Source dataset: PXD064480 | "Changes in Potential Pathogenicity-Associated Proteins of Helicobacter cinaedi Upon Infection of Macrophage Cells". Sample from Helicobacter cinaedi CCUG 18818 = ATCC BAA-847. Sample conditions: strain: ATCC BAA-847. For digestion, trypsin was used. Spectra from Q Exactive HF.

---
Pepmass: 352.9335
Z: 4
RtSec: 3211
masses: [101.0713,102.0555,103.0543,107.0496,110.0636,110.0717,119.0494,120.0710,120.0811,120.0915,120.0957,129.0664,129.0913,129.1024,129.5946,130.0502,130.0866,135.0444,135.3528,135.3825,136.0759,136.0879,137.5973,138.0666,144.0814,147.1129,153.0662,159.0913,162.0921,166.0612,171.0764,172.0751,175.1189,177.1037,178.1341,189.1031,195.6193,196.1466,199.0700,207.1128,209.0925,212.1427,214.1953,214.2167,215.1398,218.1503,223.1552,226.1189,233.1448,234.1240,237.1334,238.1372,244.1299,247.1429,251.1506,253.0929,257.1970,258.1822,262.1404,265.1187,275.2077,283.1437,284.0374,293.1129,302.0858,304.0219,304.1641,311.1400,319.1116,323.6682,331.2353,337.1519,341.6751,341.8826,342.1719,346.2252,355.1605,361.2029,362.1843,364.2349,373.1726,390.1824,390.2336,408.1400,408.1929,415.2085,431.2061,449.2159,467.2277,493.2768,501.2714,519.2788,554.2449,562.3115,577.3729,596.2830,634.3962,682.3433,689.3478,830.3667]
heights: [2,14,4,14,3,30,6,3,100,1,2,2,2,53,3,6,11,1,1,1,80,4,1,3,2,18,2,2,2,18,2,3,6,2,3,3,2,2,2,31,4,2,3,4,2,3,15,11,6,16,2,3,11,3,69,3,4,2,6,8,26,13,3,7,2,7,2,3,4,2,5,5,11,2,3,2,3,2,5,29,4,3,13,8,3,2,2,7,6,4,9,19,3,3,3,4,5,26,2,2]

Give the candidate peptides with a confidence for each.
IHIESFYEDKK
Estimated confidence: 99%

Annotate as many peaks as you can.
102.0555 = imm E, 110.0717 = imm H, 120.0811 = imm F, 129.1024 = y1-H2O, 129.5946 = y2-NH3++, 130.0866 = y1-NH3, 136.0759 = imm Y, 147.1129 = y1, 195.6193 = y3++, 223.1552 = a2, 238.1372 = b4-H2O++, 244.1299 = internal-DK, 247.1429 = b4++, 251.1506 = b2, 257.1970 = y2-H2O, 258.1822 = y2-NH3, 265.1187 = internal-YE-CO, 275.2077 = y2, 283.1437 = internal-FY-CO, 293.1129 = internal-YE, 311.1400 = internal-FY, 341.6751 = y5++, 346.2252 = b3-H2O, 355.1605 = internal-EDK-H2O, 364.2349 = b3, 373.1726 = internal-EDK, 390.2336 = y3, 408.1400 = internal-YED, 415.2085 = y6++, 467.2277 = internal-HIES, 493.2768 = b4, 501.2714 = y4-H2O, 519.2788 = y4, 682.3433 = y5

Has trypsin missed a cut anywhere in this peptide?
The enzyme failed to cut after K10, giving a count of 1.